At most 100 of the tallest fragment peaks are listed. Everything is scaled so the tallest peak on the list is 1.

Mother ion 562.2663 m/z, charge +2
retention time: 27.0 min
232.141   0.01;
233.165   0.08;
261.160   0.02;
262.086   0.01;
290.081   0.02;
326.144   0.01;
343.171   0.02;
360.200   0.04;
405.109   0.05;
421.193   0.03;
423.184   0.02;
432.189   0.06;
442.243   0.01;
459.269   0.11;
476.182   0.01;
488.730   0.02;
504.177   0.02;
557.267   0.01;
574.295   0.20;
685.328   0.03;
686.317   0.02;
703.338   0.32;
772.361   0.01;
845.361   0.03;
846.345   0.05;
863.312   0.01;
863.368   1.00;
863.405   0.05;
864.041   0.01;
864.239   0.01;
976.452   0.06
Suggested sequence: FIC(cam)EDVQGR (99%)
Molecular formula: C47H74N14O16S; Share of listed intensity explained: 95%; Cleavages seen: 7 of 8; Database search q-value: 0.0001; Residues the ladder does not order: G8-R9
Annotated peaks: 232.141: y2; 233.165: a2; 261.160: b2; 262.086: int. C(cam)E-CO; 290.081: int. C(cam)E; 343.171: y3-NH3; 360.200: y3; 405.109: int. C(cam)ED; 421.193: b3; 423.184: y7-H2O++; 432.189: y7++; 442.243: y4-NH3; 459.269: y4; 488.730: y8++; 504.177: int. C(cam)EDV; 557.267: y5-NH3; 574.295: y5; 685.328: y6-H2O; 686.317: y6-NH3; 703.338: y6; 845.361: y7-H2O; 846.345: y7-NH3; 863.368: y7; 976.452: y8

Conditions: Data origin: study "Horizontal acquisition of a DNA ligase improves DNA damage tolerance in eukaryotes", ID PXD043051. Sample organism: Adineta vaga. The protein sample was treated with trypsin for digestion. Spectra were acquired on timsTOF Pro.